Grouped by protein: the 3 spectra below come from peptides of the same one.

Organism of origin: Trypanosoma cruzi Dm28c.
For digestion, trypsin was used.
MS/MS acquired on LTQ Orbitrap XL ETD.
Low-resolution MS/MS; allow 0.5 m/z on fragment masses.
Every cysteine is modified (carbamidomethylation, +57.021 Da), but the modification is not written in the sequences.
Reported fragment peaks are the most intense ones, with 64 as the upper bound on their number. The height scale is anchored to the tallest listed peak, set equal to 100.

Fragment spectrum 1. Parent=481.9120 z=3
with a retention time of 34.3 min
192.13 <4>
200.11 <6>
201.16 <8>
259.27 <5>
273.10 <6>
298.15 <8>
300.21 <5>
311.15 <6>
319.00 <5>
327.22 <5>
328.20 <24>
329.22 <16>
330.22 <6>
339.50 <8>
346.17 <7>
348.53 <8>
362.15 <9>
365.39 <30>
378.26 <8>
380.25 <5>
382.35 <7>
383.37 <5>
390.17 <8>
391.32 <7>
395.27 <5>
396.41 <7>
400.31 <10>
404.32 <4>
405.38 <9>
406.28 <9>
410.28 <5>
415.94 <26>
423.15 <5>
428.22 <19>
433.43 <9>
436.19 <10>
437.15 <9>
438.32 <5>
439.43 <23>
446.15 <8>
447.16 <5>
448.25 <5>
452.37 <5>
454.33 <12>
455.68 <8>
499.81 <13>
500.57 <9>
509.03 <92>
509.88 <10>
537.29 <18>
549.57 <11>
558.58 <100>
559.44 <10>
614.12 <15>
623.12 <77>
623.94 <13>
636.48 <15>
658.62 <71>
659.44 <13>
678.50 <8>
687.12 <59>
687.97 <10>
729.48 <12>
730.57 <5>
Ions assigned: 558.58 [y9²⁺], 509.03 [y8²⁺], 623.12 [y10²⁺], 658.62 [y11²⁺], 687.12 [y12²⁺], 365.39 [y6²⁺], 415.94 [y7²⁺ or y10³⁺], 439.43 [y11³⁺], 428.22 [b5], 729.48 [y6], 311.15 [b4-H2O], 200.11 [b3], 730.57 [y6 13C]
Likeliest peptide: AGAEVWTPDDKVR (0.99)

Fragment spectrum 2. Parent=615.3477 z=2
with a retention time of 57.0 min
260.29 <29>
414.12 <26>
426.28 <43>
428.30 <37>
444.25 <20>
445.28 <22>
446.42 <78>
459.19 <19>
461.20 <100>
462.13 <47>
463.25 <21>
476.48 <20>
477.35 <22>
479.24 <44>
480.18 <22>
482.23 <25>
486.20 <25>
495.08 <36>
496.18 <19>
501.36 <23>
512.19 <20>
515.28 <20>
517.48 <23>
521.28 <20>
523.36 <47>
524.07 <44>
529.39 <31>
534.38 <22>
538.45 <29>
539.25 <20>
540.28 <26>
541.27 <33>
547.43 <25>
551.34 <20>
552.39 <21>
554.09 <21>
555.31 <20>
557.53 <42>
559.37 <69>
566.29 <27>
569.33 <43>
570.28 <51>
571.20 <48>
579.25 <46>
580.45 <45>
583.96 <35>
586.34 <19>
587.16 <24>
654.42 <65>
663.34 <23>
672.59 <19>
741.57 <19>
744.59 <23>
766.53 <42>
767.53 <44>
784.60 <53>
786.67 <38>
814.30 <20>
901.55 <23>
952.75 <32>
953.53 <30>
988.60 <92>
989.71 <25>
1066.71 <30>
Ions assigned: 988.60 [y8], 446.42 [y3], 559.37 [y4], 784.60 [b7], 426.28 [b4-H2O], 766.53 [b7-H2O], 786.67 [y6], 428.30 [y3-H2O], 495.08 [y8²⁺], 1066.71 [b9-NH3], 260.29 [y2], 540.28 [b5-H2O], 989.71 [y8 13C], 901.55 [y7], 444.25 [b4], 551.34 [y9²⁺], 672.59 [y5]
Likeliest peptide: QISDNLLWIK (0.99)

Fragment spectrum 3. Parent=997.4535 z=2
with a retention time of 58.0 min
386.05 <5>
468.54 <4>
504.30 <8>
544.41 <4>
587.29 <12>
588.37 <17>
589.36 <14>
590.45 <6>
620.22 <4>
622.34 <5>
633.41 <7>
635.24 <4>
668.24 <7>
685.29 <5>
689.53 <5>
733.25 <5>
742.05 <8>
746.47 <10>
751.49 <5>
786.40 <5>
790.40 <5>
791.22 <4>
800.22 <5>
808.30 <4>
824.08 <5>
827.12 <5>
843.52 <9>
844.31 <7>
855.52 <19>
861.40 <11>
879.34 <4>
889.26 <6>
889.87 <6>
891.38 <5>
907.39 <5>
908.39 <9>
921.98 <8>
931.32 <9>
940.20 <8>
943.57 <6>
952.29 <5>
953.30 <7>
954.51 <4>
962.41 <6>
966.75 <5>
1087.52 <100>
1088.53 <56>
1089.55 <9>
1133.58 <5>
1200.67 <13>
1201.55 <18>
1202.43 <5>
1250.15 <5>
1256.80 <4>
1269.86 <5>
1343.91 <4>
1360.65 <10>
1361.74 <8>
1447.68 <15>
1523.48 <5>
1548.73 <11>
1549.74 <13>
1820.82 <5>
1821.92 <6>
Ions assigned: 1087.52 [y9], 1088.53 [y9 13C], 1447.68 [y12], 1200.67 [y10], 1548.73 [y13], 861.40 [y7], 1360.65 [y11], 746.47 [y6], 843.52 [y7-H2O], 504.30 [y4], 633.41 [y5], 889.26 [b7-H2O], 1133.58 [b9], 907.39 [b7], 879.34 [a7], 544.41 [y9²⁺]
Likeliest peptide: WVCTSCLPEDLELTDR (0.99)

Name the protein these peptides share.
Putative 2-aminoethylphosphonate:pyruvateaminotransferase-likeprotein,putative (TCDM_03984, V5DIW5).

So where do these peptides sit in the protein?
AGAEVWTPDDKVR (124-136), WVCTSCLPEDLELTDR (164-179), QISDNLLWIK (199-208).

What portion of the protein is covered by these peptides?
The protein has 384 residues and they cover 39 of them (10%).